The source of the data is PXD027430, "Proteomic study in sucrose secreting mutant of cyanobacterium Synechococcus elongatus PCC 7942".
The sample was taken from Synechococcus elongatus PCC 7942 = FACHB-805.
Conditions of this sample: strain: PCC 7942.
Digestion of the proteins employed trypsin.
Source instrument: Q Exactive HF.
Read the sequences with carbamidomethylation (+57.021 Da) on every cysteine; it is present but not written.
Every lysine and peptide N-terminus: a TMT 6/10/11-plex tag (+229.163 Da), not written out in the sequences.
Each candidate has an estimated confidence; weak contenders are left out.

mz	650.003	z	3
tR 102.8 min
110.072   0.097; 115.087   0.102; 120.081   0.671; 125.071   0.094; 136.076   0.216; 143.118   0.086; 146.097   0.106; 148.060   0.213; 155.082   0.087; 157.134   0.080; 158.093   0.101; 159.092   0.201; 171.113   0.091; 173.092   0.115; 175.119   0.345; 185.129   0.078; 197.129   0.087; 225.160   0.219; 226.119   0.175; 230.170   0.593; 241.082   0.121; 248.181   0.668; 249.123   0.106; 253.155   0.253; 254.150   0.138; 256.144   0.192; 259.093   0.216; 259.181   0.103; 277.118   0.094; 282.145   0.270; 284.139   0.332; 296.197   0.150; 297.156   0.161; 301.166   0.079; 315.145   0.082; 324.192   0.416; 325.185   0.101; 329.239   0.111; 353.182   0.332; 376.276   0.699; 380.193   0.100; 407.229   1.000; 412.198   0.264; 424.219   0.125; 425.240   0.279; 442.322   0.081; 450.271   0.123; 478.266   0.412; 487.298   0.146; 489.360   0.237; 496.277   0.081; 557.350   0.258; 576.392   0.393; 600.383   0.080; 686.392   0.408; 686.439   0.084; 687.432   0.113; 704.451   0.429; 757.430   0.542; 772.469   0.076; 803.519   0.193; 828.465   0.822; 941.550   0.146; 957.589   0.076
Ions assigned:
y1 +E	148.060
b1 +V	329.239
b2 +L	442.322
b3 +D	557.350
b4 +E	686.392
b5 +A	757.430
b6 +A	828.465
b7 +I	941.550
y2-H2O	259.093
int. PWQ	412.198
Imm-F	120.081
Imm-W	159.092
whole tag	230.170
Proposed sequence: VLDEAAIATPWQFEE [confident, 99%]
Formula: C87[13C]4H135N18[15N]O28
Theoretical neutral mass: 1946.9828 Da
Intensity explained: 30%
Bond coverage: 8 of 14
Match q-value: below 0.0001
Protein: RuBisCO accumulation factor 1 (raf1, Q31Q05)
Position in protein: 342-356
Order taken from the database: A8-E14